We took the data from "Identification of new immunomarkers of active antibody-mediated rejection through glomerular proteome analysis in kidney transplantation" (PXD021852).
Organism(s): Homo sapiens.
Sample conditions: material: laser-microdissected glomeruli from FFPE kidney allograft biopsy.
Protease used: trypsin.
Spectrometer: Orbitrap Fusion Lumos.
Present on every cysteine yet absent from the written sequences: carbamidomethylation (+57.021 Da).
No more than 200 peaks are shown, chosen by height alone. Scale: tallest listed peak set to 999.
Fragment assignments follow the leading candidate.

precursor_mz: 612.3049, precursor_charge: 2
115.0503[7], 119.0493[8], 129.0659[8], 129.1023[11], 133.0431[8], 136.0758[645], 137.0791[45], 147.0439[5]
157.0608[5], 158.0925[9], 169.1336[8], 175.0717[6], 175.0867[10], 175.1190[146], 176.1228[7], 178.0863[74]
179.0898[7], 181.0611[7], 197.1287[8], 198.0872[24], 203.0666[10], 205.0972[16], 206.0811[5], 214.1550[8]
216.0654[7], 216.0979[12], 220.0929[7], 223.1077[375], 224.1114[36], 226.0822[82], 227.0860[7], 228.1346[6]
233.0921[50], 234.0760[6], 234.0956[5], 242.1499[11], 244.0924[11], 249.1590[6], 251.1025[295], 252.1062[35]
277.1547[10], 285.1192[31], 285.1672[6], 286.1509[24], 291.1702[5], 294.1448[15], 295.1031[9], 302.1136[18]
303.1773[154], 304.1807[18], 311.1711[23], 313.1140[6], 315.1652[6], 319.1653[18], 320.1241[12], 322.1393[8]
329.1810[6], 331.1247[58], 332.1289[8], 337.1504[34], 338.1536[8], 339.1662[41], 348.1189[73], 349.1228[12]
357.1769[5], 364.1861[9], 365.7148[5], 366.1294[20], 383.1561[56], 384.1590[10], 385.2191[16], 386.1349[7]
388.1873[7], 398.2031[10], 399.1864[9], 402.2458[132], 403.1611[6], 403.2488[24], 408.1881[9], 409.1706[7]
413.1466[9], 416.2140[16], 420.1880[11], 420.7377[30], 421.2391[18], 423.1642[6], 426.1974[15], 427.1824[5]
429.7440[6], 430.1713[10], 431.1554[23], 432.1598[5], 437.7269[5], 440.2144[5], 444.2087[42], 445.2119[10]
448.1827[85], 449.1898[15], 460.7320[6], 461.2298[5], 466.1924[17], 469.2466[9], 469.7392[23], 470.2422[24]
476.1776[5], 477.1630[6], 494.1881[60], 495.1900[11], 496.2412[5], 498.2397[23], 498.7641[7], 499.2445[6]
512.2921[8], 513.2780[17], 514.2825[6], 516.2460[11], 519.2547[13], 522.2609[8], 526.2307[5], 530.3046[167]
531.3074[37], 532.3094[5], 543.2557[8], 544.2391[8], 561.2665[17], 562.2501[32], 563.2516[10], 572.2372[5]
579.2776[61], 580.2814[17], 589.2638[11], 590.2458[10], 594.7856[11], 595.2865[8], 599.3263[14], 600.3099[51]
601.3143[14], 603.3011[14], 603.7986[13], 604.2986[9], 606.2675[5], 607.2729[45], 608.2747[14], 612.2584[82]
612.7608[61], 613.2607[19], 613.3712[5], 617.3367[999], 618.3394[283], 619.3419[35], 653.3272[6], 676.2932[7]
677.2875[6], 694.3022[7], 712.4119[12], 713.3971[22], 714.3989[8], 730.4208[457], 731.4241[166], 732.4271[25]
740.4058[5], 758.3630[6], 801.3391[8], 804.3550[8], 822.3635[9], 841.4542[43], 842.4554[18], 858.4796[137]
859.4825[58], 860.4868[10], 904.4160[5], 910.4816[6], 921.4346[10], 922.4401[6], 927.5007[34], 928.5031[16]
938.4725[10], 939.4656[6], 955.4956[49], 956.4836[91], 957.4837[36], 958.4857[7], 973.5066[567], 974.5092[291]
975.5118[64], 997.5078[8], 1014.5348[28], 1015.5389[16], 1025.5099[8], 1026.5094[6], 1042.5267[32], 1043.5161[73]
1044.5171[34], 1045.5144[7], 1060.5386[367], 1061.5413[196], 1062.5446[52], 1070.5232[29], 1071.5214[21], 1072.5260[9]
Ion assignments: {"175.1190": "y1 +R", "303.1773": "y2 +Q", "402.2458": "y3 +V", "530.3046": "y4 +Q", "617.3367": "y5 +S", "730.4208": "y6 +L", "365.7148": "y6++", "858.4796": "y7 +Q", "429.7440": "y7++", "973.5066": "y8 +S(fo)", "1060.5386": "y9 +S", "251.1025": "b2 +YS", "366.1294": "b3 +S(fo)", "494.1881": "b4 +Q", "607.2729": "b5 +L", "694.3022": "b6 +S", "822.3635": "b7 +Q", "921.4346": "b8 +V", "158.0925": "y1-NH3", "285.1672": "y2-H2O", "286.1509": "y2-NH3", "385.2191": "y3-NH3", "512.2921": "y4-H2O", "513.2780": "y4-NH3", "599.3263": "y5-H2O", "600.3099": "y5-NH3", "712.4119": "y6-H2O", "713.3971": "y6-NH3", "841.4542": "y7-NH3", "420.7377": "y7-H2O++", "955.4956": "y8-H2O", "956.4836": "y8-NH3", "1042.5267": "y9-H2O", "1043.5161": "y9-NH3", "522.2609": "y9-NH3++", "233.0921": "b2-H2O", "348.1189": "b3-H2O", "476.1776": "b4-H2O", "477.1630": "b4-NH3", "589.2638": "b5-H2O", "590.2458": "b5-NH3", "676.2932": "b6-H2O", "804.3550": "b7-H2O", "223.1077": "a2", "466.1924": "a4", "579.2776": "a5", "603.3011": "precursor-H2O++", "175.0717": "int. SS(fo)-CO", "198.0872": "int. SQ-H2O", "203.0666": "int. SS(fo)", "214.1550": "int. QL-CO", "216.0979": "int. SQ", "226.0822": "int. S(fo)Q-H2O", "228.1346": "int. QV", "242.1499": "int. QL", "244.0924": "int. S(fo)Q", "311.1711": "int. QLS-H2O", "313.1140": "int. SS(fo)Q-H2O", "315.1652": "int. SQV", "329.1810": "int. QLS", "331.1247": "int. SS(fo)Q", "339.1662": "int. S(fo)QL-H2O", "357.1769": "int. S(fo)QL", "444.2087": "int. SS(fo)QL", "136.0758": "imm(Y)", "137.0791": "imm(Y) iso1", "176.1228": "y1 iso1", "224.1114": "a2 iso1", "227.0860": "int. S(fo)Q-H2O iso1", "234.0956": "b2-H2O iso1", "252.1062": "b2 iso1", "304.1807": "y2 iso1", "332.1289": "int. SS(fo)Q iso1", "349.1228": "b3-H2O iso1", "403.2488": "y3 iso1", "421.2391": "y7-H2O++ iso1", "445.2119": "int. SS(fo)QL iso1", "495.1900": "b4 iso1", "514.2825": "y4-NH3 iso1", "531.3074": "y4 iso1", "532.3094": "y4 iso2", "580.2814": "a5 iso1", "601.3143": "y5-NH3 iso1", "603.7986": "precursor-H2O++ iso1", "604.2986": "precursor-H2O++ iso2", "608.2747": "b5 iso1", "618.3394": "y5 iso1", "619.3419": "y5 iso2", "714.3989": "y6-NH3 iso1", "731.4241": "y6 iso1", "732.4271": "y6 iso2", "842.4554": "y7-NH3 iso1", "859.4825": "y7 iso1", "860.4868": "y7 iso2", "922.4401": "b8 iso1", "957.4837": "y8-NH3 iso1", "958.4857": "y8-NH3 iso2", "974.5092": "y8 iso1", "975.5118": "y8 iso2", "1044.5171": "y9-NH3 iso1", "1045.5144": "y9-NH3 iso2", "1061.5413": "y9 iso1", "1062.5446": "y9 iso2"}
Ranked matches:
1. YSS(fo)QLSQVQR (90%)
PTMs: formylation on S3
Mass error: +0.8 ppm
Explained intensity: 84%
Measured neutral mass: 1222.595 Da
Order not shown by the fragments: none